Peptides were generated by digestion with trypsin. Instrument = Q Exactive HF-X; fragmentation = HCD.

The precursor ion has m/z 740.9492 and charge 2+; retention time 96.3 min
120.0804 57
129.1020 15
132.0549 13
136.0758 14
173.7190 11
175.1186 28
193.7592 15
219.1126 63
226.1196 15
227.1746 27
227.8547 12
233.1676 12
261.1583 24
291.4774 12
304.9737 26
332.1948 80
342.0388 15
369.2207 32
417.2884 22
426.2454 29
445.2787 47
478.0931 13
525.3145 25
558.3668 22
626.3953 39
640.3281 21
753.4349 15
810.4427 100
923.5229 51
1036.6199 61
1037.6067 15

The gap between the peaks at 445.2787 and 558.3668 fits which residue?
The observed gap, 113.0881, agrees with the residue mass of leucine or isoleucine (L/I), 113.0841.

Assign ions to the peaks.
120.0804 immonium F
175.1186 y1
219.1126 b2
227.1746 internal LI
261.1583 internal FL
332.1948 b3
369.2207 y3
417.2884 a4
426.2454 y4
445.2787 b4
525.3145 y5
558.3668 b5
753.4349 y7
810.4427 y8
923.5229 y9
1036.6199 y10

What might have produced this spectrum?
AFLILLGLDVGPPR
Confidence: 0.99
Runners-up: none close

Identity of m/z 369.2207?
It is y3 at m/z 369.2207: the last 3 residues (PPR), charge 1+.

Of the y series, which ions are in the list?
y1, y3, y4, y5, y7, y8, y9 and y10.